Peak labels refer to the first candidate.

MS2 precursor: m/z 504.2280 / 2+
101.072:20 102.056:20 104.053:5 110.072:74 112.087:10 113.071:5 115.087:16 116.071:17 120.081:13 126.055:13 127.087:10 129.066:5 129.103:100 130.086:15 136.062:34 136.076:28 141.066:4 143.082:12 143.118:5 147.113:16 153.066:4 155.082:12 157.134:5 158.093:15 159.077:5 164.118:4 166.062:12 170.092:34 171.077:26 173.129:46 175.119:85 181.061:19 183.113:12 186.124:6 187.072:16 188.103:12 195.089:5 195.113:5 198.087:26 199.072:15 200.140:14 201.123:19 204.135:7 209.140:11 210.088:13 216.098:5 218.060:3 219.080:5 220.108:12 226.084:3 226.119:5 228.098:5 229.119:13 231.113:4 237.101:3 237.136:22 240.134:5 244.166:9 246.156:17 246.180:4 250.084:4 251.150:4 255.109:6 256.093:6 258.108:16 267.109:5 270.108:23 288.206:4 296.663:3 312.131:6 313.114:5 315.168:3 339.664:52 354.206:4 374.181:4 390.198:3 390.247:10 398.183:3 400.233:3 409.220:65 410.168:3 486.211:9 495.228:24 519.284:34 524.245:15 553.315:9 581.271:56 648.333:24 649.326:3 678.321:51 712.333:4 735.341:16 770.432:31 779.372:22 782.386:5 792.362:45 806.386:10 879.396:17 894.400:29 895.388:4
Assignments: 175.119 y1 | 246.156 y2 | 409.220 y3 | 524.245 y4 | 581.271 y5 | 678.321 y6 | 339.664 y6^2 | 735.341 y7 | 792.362 y8 | 879.396 y9 | 216.098 b2 | 158.093 y1-NH3 | 198.087 b2-H2O | 199.072 b2-NH3 | 255.109 b3-H2O | 256.093 b3-NH3 | 312.131 b4-H2O | 313.114 b4-NH3 | 410.168 b5-NH3 | 101.072 a1 | 188.103 a2 | 495.228 precursor-H2O^2 | 270.108 int PGD | 112.087 Imm-R-NH3 | 136.076 Imm-Y
Assignment: QSGGPGDYAR [very high]
Modifications: none | Molecular formula: C41H62N14O16 | Theoretical neutral mass: 1006.4468 Da | Error: -5.3 ppm | Backbone bonds with an ion: 9 of 9 | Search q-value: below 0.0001 | Species: Neurospora crassa | Measured neutral mass: 1006.441 Da

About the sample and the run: The sample analysed here came from Neurospora crassa. Experimental condition: strain: FGSC 2489; genotype: wild type; medium: Vogel's salts, pre-grown on 2% sucrose; treatment: D-galacturonic acid + L-rhamnose; dose: 1 mM each; time: 2 minute. The proteins were cleaved with trypsin. MS instrument: Q Exactive.